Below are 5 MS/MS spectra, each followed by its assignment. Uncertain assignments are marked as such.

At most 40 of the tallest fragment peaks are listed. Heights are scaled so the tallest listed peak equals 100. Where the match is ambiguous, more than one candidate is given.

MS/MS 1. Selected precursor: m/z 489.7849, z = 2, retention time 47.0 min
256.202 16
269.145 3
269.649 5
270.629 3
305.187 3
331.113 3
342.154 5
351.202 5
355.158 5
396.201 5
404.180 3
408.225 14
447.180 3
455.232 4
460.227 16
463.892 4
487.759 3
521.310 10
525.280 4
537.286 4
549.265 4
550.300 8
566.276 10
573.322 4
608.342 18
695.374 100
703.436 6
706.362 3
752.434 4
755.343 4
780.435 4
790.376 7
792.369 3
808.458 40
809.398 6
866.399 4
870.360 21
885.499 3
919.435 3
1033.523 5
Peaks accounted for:
| m/z | ion |
|---|---|
| 351.202 | y3 +GFK |
| 408.225 | y4 +G |
| 521.310 | y5 +L |
| 608.342 | y6 +S |
| 695.374 | y7 +S |
| 808.458 | y8 +L |
| 256.202 | a2 |
Interpretation: [Carbamidomethyl]-LLSSLGGFK
Confidence: 90%
Modifications: carbamidomethylation on the N-terminus | Mass error: +0.7 ppm | Intensity explained: 54% | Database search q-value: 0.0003 | Taxon: Homo sapiens

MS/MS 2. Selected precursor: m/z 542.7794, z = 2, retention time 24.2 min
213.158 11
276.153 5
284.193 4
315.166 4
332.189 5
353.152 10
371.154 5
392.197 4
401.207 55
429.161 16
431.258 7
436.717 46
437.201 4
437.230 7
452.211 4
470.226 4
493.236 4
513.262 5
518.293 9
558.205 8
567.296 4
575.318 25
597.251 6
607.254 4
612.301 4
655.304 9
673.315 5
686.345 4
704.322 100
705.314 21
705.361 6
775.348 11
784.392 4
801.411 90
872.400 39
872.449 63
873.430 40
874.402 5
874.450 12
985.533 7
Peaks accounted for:
| m/z | ion |
|---|---|
| 276.153 | y2 +EK |
| 607.254 | y5 +DTD |
| 704.322 | y6 +P |
| 775.348 | y7 +A |
| 872.400 | y8 +P |
| 493.236 | y9 2+ +L |
| 213.158 | b2 +VL |
| 575.318 | b6-H2O |
| 429.161 | PDTD internal |
| 558.205 | PDTDE internal |
| 597.251 | PAPDTD internal |
Interpretation: VLPAPDTDEK
Confidence: 99%
Modifications: none | Mass error: -0.5 ppm | Intensity explained: 34% | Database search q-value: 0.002 | Taxon: Homo sapiens

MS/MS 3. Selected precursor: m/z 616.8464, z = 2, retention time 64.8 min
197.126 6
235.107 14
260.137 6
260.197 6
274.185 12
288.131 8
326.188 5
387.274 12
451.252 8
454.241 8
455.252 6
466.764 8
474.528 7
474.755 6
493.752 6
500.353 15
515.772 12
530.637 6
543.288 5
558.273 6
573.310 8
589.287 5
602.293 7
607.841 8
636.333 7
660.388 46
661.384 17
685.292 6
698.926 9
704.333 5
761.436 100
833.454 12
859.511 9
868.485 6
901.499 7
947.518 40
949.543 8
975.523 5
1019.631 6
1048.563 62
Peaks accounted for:
| m/z | ion |
|---|---|
| 274.185 | y2 +VR |
| 387.274 | y3 +L |
| 500.353 | y4 +L |
| 660.388 | y5 +C[Carbamidomethyl] |
| 761.436 | y6 +T |
| 947.518 | y7 +W |
| 1048.563 | y8 +T |
| 573.310 | b5 |
| 515.772 | y8-H2O 2+ |
| 454.241 | b4-H2O |
| 607.841 | parent-H2O 2+ |
Interpretation: ALTWTC[Carbamidomethyl]LLVR
Confidence: 99%
Modifications: carbamidomethylation on C6 | Mass error: +2.9 ppm | Intensity explained: 60% | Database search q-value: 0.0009 | Taxon: Homo sapiens

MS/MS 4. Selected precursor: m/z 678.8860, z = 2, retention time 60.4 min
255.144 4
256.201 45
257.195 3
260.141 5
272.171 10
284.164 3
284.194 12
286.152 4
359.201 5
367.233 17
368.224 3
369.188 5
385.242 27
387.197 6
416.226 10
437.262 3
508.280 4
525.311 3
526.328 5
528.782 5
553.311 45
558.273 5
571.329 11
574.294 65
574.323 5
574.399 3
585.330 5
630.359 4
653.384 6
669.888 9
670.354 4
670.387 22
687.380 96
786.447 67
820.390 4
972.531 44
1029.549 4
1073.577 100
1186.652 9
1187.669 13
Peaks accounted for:
| m/z | ion |
|---|---|
| 272.171 | y2 +PR |
| 359.201 | y3 +S |
| 416.226 | y4 +G |
| 574.294 | y6 +GT |
| 687.380 | y7 +I |
| 786.447 | y8 +V |
| 972.531 | y9 +W |
| 1073.577 | y10 +T |
| 1186.652 | y11 +L |
| 284.194 | b2 +[Carbamidomethyl]-LL |
| 385.242 | b3 +T |
| 571.329 | b4 +W |
| 670.387 | b5 +V |
| 255.144 | y2-NH3 |
| 670.354 | y7-NH3 |
| 528.782 | y10-NH3 2+ |
| 585.330 | y11-NH3 2+ |
| 367.233 | b3-H2O |
| 553.311 | b4-H2O |
| 256.201 | a2 |
| 669.888 | parent-H2O 2+ |
| 286.152 | WV internal |
Interpretation: [Carbamidomethyl]-LLTWVIGTGSPR
Confidence: 90%
Modifications: carbamidomethylation on the N-terminus | Mass error: +1.0 ppm | Intensity explained: 88% | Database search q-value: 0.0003 | Taxon: Homo sapiens

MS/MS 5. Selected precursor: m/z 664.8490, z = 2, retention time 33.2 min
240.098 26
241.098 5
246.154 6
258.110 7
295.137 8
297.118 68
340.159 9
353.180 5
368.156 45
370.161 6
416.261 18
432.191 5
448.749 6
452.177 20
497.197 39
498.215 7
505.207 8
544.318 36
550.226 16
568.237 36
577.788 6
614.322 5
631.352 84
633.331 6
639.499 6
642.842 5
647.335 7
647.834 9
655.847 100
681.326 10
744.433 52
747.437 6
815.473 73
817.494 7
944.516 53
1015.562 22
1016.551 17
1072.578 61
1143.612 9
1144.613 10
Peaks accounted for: none
Interpretation: unidentified

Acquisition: Sample source (organism): Homo sapiens. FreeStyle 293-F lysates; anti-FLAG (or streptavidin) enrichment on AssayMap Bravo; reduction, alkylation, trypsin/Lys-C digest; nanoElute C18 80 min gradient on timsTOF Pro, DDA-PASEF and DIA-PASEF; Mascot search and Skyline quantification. Digestion: trypsin.